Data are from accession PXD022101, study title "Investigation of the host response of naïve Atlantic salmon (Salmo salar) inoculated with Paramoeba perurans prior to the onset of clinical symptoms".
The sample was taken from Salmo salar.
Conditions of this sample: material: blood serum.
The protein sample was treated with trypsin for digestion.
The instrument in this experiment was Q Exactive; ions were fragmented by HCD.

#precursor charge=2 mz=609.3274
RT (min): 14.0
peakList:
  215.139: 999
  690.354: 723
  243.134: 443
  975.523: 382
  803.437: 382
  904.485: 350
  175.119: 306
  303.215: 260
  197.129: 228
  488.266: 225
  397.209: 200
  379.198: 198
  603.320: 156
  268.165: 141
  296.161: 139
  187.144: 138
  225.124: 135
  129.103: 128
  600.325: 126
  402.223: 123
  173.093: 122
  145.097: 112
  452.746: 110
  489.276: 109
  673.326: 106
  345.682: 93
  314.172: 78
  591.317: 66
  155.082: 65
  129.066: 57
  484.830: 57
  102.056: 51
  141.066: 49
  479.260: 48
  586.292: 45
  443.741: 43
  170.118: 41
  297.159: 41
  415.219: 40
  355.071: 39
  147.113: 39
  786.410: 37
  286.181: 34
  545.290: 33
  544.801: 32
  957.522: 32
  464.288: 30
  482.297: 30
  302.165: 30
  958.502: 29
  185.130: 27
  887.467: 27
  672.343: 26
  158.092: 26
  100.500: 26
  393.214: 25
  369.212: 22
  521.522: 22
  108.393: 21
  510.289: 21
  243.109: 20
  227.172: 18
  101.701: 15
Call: ELATLSNGEKR (prob. 99%)
Modified residues: none; Elemental formula: C50H88N16O19; Calculated mass: 1216.6412 Da; Precursor error: -0.8 ppm; Explained intensity: 80%; Backbone bonds with an ion: 8 of 10; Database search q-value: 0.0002; Neutral mass: 1216.640 Da; Order not fixed by the main ion series: E1-L2, G8-E9
Identified fragments:
175.119 → y1
303.215 → y2
489.276 → y4
603.320 → y5
302.165 → y5^2
690.354 → y6
345.682 → y6^2
803.437 → y7
402.223 → y7^2
904.485 → y8
452.746 → y8^2
975.523 → y9
488.266 → y9^2
243.134 → b2
314.172 → b3
415.219 → b4
158.092 → y1-17
586.292 → y5-17
672.343 → y6-18
673.326 → y6-17
393.214 → y7-18^2
887.467 → y8-17
443.741 → y8-18^2
958.502 → y9-17
479.260 → y9-18^2
225.124 → b2-18
296.161 → b3-18
397.209 → b4-18
510.289 → b5-18
102.056 → a1
215.139 → a2
600.325 → precursor-18^2
145.097 → internal-AT-28
155.082 → internal-AT-18
173.093 → internal-AT
185.130 → internal-LA